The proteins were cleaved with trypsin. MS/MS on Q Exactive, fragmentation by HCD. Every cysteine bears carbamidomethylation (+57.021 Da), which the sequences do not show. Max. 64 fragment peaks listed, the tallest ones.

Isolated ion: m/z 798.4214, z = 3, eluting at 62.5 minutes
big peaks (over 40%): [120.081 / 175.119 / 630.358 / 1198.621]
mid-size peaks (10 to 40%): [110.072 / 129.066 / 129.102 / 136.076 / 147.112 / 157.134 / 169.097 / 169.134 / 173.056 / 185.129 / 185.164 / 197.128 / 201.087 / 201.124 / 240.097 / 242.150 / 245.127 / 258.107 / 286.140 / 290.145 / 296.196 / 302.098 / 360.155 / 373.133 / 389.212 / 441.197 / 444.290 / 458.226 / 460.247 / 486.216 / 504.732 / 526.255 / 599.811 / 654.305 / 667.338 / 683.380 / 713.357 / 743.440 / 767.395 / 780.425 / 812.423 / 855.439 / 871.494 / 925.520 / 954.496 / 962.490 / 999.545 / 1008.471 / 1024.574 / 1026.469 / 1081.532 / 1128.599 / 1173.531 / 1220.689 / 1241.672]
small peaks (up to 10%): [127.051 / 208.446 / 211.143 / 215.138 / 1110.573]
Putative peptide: GDEALPAIGAEQIEQQLGLAVDR [about even] or GDEALPALGAEQIEQQLGLAVDR [about even]
Annotation (best match): [(175.119, "y1"), (290.145, "y2"), (389.212, "y3"), (460.247, "y4"), (630.358, "y6"), (743.440, "y7"), (871.494, "y8"), (999.545, "y9"), (1128.599, "y10"), (1241.672, "y11"), (954.496, "y18^2"), (173.056, "b2"), (302.098, "b3"), (373.133, "b4"), (486.216, "b5"), (654.305, "b7"), (767.395, "b8"), (1110.573, "y10-H2O"), (240.097, "GAE-H2O internal"), (242.150, "AIG internal"), (258.107, "GAE internal"), (286.140, "AVD internal")]